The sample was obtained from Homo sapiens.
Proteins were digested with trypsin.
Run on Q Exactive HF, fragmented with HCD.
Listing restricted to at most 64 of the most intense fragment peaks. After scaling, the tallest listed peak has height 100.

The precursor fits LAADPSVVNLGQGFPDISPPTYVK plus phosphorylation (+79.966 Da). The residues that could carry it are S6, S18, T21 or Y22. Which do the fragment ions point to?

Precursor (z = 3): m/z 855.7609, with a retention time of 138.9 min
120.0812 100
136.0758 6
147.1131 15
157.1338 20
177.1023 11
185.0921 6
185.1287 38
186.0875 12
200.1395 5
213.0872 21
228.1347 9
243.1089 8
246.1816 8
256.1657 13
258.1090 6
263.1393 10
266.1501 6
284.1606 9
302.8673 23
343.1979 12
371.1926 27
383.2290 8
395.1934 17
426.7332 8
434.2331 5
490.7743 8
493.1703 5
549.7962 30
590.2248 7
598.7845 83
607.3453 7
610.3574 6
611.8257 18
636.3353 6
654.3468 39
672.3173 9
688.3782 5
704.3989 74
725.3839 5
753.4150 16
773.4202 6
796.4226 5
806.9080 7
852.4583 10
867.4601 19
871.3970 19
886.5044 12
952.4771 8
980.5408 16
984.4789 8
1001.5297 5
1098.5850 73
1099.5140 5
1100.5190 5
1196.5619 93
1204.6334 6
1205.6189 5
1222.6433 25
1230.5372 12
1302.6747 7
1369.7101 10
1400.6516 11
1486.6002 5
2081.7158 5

Position of the modification: S18. Written out: LAADPSVVNLGQGFPDIS(+79.97)PPTYVK. Checked against y5 at 607.3453 and y6 at 704.3989: S18 fits, no fit for T21. Supporting ion data: y5 at 607.3453 and y6 at 704.3989. Fit: S18, not Y22. With the modification on S18 there is a fit to y10^2 at 598.7845, b7 at 654.3468 and y10 at 1196.5619; with it on S6 there is not.

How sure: 99%
Assigned peaks: [(120.0812, "F immonium"), (136.0758, "Y immonium"), (147.1131, "y1"), (157.1338, "a2"), (185.0921, "internal PS"), (185.1287, "b2"), (186.0875, "internal GQ"), (200.1395, "internal NL-28"), (213.0872, "internal DP"), (228.1347, "internal NL"), (243.1089, "internal GQG"), (246.1816, "y2"), (256.1657, "b3"), (258.1090, "internal AAD"), (263.1393, "internal YV"), (266.1501, "internal PSV-18"), (284.1606, "internal PSV"), (343.1979, "a4"), (371.1926, "b4"), (383.2290, "internal PSVV"), (493.1703, "internal PDIS(+79.97)"), (549.7962, "y10-98^2"), (590.2248, "internal PDIS(+79.97)P"), (598.7845, "y10^2"), (607.3453, "y5"), (610.3574, "internal PSVVNL"), (636.3353, "b7-18"), (654.3468, "b7"), (672.3173, "y11^2"), (704.3989, "y6"), (753.4150, "b8"), (773.4202, "y7-98"), (867.4601, "b9"), (871.3970, "y7"), (886.5044, "y8-98"), (980.5408, "b10"), (984.4789, "y8"), (1001.5297, "y9-98"), (1098.5850, "y10-98"), (1099.5140, "y9"), (1100.5190, "y9+i"), (1196.5619, "y10"), (1204.6334, "b13-18"), (1205.6189, "b13-17"), (1222.6433, "b13"), (1302.6747, "y12-98"), (1369.7101, "b14"), (1400.6516, "y12")]